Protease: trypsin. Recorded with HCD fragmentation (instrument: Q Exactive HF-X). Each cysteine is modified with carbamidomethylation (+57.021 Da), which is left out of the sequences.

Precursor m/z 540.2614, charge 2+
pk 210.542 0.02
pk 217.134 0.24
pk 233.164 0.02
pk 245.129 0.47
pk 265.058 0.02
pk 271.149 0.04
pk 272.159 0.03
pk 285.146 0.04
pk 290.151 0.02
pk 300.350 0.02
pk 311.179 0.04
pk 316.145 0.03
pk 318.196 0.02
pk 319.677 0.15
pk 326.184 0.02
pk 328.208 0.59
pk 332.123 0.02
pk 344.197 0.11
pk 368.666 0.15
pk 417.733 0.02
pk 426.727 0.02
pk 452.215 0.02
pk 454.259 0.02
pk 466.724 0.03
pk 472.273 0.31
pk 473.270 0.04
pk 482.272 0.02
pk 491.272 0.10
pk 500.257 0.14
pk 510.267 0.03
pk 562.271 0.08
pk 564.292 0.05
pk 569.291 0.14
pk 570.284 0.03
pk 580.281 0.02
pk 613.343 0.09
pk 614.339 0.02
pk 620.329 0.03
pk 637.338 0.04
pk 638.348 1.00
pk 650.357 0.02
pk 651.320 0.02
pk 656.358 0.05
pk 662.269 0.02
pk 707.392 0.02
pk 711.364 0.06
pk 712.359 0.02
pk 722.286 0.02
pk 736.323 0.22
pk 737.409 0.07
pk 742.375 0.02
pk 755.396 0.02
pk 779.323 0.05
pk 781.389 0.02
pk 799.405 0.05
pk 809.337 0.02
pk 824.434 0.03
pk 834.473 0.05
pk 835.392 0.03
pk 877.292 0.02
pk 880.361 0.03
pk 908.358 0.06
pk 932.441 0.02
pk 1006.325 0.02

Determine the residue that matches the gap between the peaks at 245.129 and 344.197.
For a gap of 99.068, the match is valine (V), with residue mass 99.068.

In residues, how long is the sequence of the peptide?
Its length is 9 residues.

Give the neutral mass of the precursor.
1078.508 Da, calculated as (m/z − 1.00728) × 2.

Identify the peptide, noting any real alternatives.
FPVPS[+79.9663]PGHR[+6.0201] - near certain, 99%

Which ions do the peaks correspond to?
318.196: y2+
472.273: y4+
736.323: y6+
368.666: y6++
835.392: y7+
932.441: y8+
466.724: y8++
245.129: b2+
344.197: b3+
454.259: y4-H2O+
271.149: y5-H3PO4++
638.348: y6-H3PO4+
319.677: y6-H3PO4++
737.409: y7-H3PO4+
834.473: y8-H3PO4+
417.733: y8-H3PO4++
326.184: b3-H2O+
510.267: b5-H3PO4+
217.134: a2+
491.272: precursor-H3PO4++
265.058: int. PS[+79.9663]

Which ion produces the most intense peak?
That's y6-H3PO4+ at m/z 638.348, in other words the last 6 residues (PSPGHR), charge 1+ after loss of phosphoric acid.

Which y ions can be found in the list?
y2, y4, y6, y7 and y8.